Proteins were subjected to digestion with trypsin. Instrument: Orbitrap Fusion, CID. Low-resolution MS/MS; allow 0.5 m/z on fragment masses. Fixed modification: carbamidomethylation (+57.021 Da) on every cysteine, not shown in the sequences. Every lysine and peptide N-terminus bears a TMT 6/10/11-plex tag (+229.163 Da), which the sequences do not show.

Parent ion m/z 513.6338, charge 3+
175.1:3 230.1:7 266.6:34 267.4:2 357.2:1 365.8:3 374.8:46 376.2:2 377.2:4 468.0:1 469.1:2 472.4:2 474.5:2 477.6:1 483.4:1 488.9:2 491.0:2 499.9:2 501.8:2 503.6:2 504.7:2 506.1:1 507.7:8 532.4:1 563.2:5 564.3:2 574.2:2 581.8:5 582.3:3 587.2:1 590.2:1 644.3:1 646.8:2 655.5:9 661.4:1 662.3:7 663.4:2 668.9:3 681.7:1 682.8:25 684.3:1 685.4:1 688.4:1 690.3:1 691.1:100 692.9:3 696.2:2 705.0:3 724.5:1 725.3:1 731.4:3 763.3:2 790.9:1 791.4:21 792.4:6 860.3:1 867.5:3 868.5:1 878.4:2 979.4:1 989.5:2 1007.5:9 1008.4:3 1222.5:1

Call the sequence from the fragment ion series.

The precursor appears at m/z 513.6338 with charge 3+; its neutral mass is 1537.880 Da.

b ions, from the N-terminus, starting at a proton (1.007):
b1 377.2: +376.2 = F with the terminal +229.16
b2 563.2: +186.0 = W
b3 662.3: +99.1 = V
b4 791.4: +129.1 = E
b5 878.4: +87.0 = S
b6 1007.5: +129.1 = E
Interval from the last b ion to the full peptide (MH+ less H2O): 513.4 = perhaps K(+229.16) + R (order unknown)

That gives FWVESE(513.4 Da); these steps do not settle the rest.

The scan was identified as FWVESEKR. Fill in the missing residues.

K(+229.16)R weighs 513.359, for the gap of 513.4.
Calculated mass 1537.866 Da; observed 1537.880 Da.

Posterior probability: 99%
Fragment matches: [(175.1, "y1"), (266.6, "y2^2+"), (374.8, "y4^2+"), (488.9, "y6^2+"), (581.8, "y7^2+"), (377.2, "b1"), (563.2, "b2"), (662.3, "b3"), (791.4, "b4"), (878.4, "b5"), (1007.5, "b6"), (682.8, "b7^2+"), (731.4, "y4-NH3"), (365.8, "y4-H2O^2+"), (507.7, "prec-H2O^3+"), (564.3, "b2 isotope"), (663.4, "b3 isotope"), (792.4, "b4 isotope"), (1008.4, "b6 isotope")]